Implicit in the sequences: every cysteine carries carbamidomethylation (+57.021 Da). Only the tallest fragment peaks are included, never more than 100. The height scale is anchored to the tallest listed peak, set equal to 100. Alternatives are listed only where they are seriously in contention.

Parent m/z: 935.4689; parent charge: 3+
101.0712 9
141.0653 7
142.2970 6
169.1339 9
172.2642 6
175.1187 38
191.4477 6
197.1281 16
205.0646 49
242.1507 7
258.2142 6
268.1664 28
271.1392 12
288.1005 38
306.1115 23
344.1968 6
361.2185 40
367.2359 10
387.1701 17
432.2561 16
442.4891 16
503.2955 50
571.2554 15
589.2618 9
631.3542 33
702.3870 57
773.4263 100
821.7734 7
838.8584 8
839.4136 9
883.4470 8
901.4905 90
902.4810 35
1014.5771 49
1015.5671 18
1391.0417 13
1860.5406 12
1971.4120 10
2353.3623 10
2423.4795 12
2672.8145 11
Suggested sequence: M(ox)GTVTTPVAVATNSSDNQLQAAQAASVR (90%)
Modifications: oxidation on M1; Calculated monoisotopic mass: 2803.3770 Da; Precursor error: +2.8 ppm; Explained intensity: 78%; Backbone bonds with an ion: 11 of 27; From protein: FecR protein domain-containing protein (HMPREF9195_02280, A0AA87TE38); Protein positions: 175-202; Precursor neutral mass: 2803.385 Da; Order not shown by the fragments: M1-G2, V4-Q18, S26-V27
Fragment assignments:
* 175.12 = y1
* 361.22 = y3
* 432.26 = y4
* 503.30 = y5
* 631.35 = y6
* 702.39 = y7
* 773.43 = y8
* 901.49 = y9
* 1014.58 = y10
* 205.06 = b2
* 306.11 = b3
* 344.20 = y3-NH3
* 141.07 = b2-CH4SO
* 288.10 = b3-H2O
* 387.17 = b4-H2O
* 589.26 = b6-H2O
* 169.13 = internal-PV-CO
* 197.13 = internal-PV
* 242.15 = internal-QL
* 268.17 = internal-PVA
* 271.14 = internal-QAA
* 367.24 = internal-PVAV
* 101.07 = Q immonium

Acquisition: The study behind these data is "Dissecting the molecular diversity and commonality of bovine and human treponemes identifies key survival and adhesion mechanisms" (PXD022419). Experimental condition: material: cell pellet. Protein cleavage by trypsin. The data come from Q Exactive.